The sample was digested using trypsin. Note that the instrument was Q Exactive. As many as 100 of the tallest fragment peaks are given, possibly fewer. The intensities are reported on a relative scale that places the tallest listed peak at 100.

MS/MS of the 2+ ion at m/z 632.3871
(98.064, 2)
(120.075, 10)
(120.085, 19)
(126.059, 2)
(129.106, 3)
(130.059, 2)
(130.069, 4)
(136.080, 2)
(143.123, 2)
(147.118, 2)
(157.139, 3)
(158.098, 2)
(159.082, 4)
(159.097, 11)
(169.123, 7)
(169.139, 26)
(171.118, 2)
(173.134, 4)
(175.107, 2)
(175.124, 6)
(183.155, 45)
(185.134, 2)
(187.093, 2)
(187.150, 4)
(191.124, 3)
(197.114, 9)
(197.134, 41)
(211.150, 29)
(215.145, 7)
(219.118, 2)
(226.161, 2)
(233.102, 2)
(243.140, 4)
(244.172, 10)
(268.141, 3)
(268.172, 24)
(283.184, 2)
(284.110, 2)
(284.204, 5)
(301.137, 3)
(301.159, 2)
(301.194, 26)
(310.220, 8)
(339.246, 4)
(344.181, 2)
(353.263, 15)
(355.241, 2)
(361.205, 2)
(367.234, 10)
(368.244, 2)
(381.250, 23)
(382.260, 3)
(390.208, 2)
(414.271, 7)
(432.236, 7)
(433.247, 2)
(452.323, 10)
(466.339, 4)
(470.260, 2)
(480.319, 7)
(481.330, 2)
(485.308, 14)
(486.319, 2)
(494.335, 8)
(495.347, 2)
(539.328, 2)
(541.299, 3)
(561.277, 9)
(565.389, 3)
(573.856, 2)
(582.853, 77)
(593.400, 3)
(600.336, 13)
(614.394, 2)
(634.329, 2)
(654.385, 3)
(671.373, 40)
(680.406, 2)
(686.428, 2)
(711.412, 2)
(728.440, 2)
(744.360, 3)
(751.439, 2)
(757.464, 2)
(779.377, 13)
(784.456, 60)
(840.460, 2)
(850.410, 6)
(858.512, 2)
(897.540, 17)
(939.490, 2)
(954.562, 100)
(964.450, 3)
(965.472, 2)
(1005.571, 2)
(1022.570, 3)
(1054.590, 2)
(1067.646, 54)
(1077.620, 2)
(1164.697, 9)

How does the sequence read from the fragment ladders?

The precursor is at m/z 632.3871, its charge is 2+, and its neutral mass is 1262.760 Da.

From a start of water plus a proton (19.018), the y ions read from the C-terminal end:
y 414.271: +395.253 = a gap, not read here
y 485.308: +71.037 = A
y 600.336: +115.028 = D
y 671.373: +71.037 = A
y 784.456: +113.083 = L/I
y 897.540: +113.084 = L/I
y 954.562: +57.022 = G
y 1067.646: +113.084 = L/I
y 1164.697: +97.051 = P
Last y ion to MH+: 99.07 = V

Beginning at a proton (1.007), read the b ions from the N-terminus:
b 367.234: +366.227 = a gap, not read here
b 480.319: +113.085 = L/I
b 593.400: +113.081 = L/I

The steps fix VPLGLLADA[gap 395.253], where a mass stands for residues that they leave open. Leu and Ile weigh the same, so both are written L.

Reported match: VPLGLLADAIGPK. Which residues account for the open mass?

- IGPK: calculated 395.253, observed 395.253
The whole peptide comes to 1262.760 Da, against 1262.760 measured.

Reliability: 0.99
Peak identities: 367.23 -> b4, 381.25 -> internal PLGL, 414.27 -> y4, 452.32 -> a5, 480.32 -> b5, 485.31 -> y5, 494.34 -> internal PLGLL, 582.85 -> y12(2+), 593.40 -> b6, 600.34 -> y6, 671.37 -> y7, 784.46 -> y8, 897.54 -> y9, 954.56 -> y10, 1067.65 -> y11, 1164.70 -> y12